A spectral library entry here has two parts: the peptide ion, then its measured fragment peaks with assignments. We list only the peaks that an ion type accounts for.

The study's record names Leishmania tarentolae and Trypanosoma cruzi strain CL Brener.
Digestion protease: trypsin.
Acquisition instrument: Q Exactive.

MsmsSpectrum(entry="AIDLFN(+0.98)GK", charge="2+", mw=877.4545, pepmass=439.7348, mz=np.array([84.081, 86.097, 120.081, 129.102, 157.133, 185.129, 204.134, 300.155, 301.153, 319.161, 448.220, 466.231, 579.314, 694.338]), int=np.array([4, 68, 9, 3, 100, 19, 28, 9, 3, 24, 3, 12, 5, 18]), ann=["Imm-K-NH3", "Imm-L/I", "Imm-F", "y1-H2O", "a2", "b2", "y2", "b3", "y3-H2O", "y3", "y4-H2O", "y4", "y5", "y6"])
How sure: high, 99%

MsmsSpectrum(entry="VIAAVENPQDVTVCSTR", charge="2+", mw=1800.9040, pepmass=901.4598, mz=np.array([185.166, 213.160, 242.150, 256.167, 284.197, 327.239, 355.235, 371.194, 426.307, 454.301, 466.210, 553.271, 666.325, 765.394, 880.421, 1008.480, 1105.532, 1219.579, 1348.620, 1447.688, 1518.712, 1589.759]), int=np.array([19, 18, 6, 5, 32, 15, 35, 4, 4, 6, 16, 7, 17, 11, 13, 5, 100, 40, 44, 14, 5, 11]), ann=["a2", "b2", "internal AAV", "internal IAA", "b3", "a4", "b4", "internal AAVE", "a5", "b5", "y4", "y10 2+", "y6", "y7", "y8", "y9", "y10", "y11", "y12", "y13", "y14", "y15"])
How sure: high, 99%